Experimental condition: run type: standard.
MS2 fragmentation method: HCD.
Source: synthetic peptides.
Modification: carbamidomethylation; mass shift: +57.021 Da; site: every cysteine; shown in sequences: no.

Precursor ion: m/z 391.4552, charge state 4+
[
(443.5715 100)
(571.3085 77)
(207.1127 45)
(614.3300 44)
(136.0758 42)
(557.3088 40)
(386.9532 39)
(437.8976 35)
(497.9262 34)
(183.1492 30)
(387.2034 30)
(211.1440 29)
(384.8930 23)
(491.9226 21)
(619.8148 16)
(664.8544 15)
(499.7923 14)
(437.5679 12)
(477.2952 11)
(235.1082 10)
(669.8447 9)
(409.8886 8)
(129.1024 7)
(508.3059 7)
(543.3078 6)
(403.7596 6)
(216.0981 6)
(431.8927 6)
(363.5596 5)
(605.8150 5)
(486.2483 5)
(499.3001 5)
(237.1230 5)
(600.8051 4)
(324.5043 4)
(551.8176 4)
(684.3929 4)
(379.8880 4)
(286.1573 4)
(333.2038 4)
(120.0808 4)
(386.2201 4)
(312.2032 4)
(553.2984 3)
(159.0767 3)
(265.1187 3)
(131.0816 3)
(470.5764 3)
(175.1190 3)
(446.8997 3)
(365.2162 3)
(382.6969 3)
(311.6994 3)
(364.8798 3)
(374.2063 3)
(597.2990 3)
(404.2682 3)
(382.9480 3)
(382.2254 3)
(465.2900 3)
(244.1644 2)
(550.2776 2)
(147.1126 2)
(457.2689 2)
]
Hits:
* AYTNCFHLRRPK (almost certain, 99%)
Formula: C69H107N23O17S
Calculated mass: 1561.7936 Da
Precursor mass error: -1.2 ppm
Matched intensity: 54%
Bonds covered: 8 of 11
Stretches of unproven order: H7-R10
Assignments: Imm-F = 120.0808; y1-H2O = 129.1024; Imm-Y = 136.0758; y1 = 147.1126; a2 = 207.1127; internal TN = 216.0981; b2 = 235.1082; internal YT-CO = 237.1230; y2 = 244.1644; internal YT = 265.1187; precursor-H2O++++ = 386.9532; precursor-NH3++++ = 387.2034; y6++ = 403.7596; y9+++ = 409.8886; y10+++ = 443.5715; y7++ = 477.2952; y11+++ = 497.9262; y8++ = 557.3088; y9-NH3++ = 605.8150; y9++ = 614.3300; y10++ = 664.8544